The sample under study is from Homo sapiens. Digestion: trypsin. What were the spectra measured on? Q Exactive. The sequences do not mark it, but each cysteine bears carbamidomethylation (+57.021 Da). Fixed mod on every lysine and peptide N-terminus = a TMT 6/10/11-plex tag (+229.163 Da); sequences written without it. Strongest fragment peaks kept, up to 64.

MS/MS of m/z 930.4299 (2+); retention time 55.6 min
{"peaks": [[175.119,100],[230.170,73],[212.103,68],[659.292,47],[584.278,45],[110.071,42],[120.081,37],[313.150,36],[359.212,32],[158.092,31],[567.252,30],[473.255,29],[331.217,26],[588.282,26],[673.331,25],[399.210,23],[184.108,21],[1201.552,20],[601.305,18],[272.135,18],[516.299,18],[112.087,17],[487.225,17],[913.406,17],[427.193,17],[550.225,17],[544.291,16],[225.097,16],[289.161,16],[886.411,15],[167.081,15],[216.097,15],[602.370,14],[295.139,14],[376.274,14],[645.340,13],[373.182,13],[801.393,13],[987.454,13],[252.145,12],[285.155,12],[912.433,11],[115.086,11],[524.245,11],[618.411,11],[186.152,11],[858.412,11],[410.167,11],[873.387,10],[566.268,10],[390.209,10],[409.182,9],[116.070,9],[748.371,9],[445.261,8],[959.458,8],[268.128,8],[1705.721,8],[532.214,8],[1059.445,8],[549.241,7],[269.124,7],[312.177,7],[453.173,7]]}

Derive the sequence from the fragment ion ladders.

The precursor appears at m/z 930.4299 with charge 2+; its neutral mass is 1858.845 Da.

y ions in order from the C-terminus, measured from water plus a proton (19.018):
y1 175.119: +156.101 = R
y2 312.177: +137.058 = H
y3 399.210: +87.033 = S
y5 659.292: +260.082 = possibly E + M
y7 873.387: +214.095 = possibly D + V
y9 1059.445: +186.058 = possibly A + D, or E + G
From the final y ion to the whole peptide (MH+): 800.41 = a stretch of undetermined residues

b series, read from the N-terminus, beginning at a proton (1.007):
b1 359.212: +358.205 = E with the terminal +229.16
b2 473.255: +114.043 = N
b3 544.291: +71.036 = A
b4 673.331: +129.040 = E
b5 801.393: +128.062 = Q
b6 858.412: +57.019 = G
b7 987.454: +129.042 = E
b9 1201.552: +214.098 = possibly D + V

These steps get as far as ENAEQGE<gap 214.098><gap 260.082>SHR, leaving the gaps open.

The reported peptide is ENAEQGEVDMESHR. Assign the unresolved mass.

The gap of 214.098 is VD, calculated 214.095.
The gap of 260.082 is ME, calculated 260.083.
The peptide's calculated mass is 1858.832 Da.

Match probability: 0.90
Assignments: y1+ (175.119); cleaved tag (230.170); y5+ (659.292); imm. H (110.071); b1+ (359.212); y1-NH3+ (158.092); b2+ (473.255); a1+ (331.217); b4+ (673.331); y3+ (399.210); b9+ (1201.552); a3+ (516.299); imm. R-NH3 (112.087); b3+ (544.291); a4+ (645.340); b5+ (801.393); b7+ (987.454); b6+ (858.412); y7+ (873.387); a2+ (445.261); a7+ (959.458); y9+ (1059.445); y2+ (312.177)